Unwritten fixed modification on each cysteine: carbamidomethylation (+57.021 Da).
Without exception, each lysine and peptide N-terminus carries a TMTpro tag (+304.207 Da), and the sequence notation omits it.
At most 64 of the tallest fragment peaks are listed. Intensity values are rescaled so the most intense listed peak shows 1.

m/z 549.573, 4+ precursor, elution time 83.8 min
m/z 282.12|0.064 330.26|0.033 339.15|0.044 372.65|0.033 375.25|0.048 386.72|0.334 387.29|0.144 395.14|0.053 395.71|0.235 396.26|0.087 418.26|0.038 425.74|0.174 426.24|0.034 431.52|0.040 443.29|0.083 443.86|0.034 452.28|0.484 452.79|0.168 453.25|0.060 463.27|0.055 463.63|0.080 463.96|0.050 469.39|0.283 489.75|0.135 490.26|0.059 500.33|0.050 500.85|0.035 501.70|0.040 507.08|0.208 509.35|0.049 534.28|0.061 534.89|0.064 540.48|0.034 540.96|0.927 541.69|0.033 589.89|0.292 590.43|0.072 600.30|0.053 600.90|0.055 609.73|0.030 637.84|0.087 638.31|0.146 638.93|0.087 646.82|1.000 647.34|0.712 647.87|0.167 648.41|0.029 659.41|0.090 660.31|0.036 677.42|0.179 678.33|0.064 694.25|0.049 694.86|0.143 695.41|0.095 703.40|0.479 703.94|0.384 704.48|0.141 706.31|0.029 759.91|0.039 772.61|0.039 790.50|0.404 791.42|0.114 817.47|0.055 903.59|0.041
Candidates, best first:
  ITGTLINSLQFHDK (very strong, 99%)
Calculated mass: 2194.2607 Da
Cleavages seen: 8 of 13
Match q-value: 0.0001
Assignments:
418.26: b1
425.74: y4++ or y8-H2O+++
452.28: b6++
469.39: y9+++
489.75: y5++
507.08: y10+++
540.96: y11+++
589.89: y7++
637.84: y8-H2O++
646.82: y8++
659.41: b4-H2O
660.31: b4-H2O 13C
677.42: b4
678.33: b4 13C
703.40: y3
759.91: y10++
790.50: b5
791.42: b5 13C
903.59: b6

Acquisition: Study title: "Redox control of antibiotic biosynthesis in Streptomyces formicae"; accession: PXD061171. This sample is of Streptomyces formicae origin. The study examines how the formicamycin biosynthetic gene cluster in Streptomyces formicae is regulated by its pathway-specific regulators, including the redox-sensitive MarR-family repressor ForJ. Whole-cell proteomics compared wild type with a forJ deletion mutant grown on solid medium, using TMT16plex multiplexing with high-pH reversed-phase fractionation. Conditions of this sample: material: whole-cell biomass; medium: SFM agar; time: 5 days growth. Digestion enzyme: trypsin. How were the spectra acquired? On Orbitrap Eclipse, using CID. Expect fragment mass errors of up to 0.5 m/z.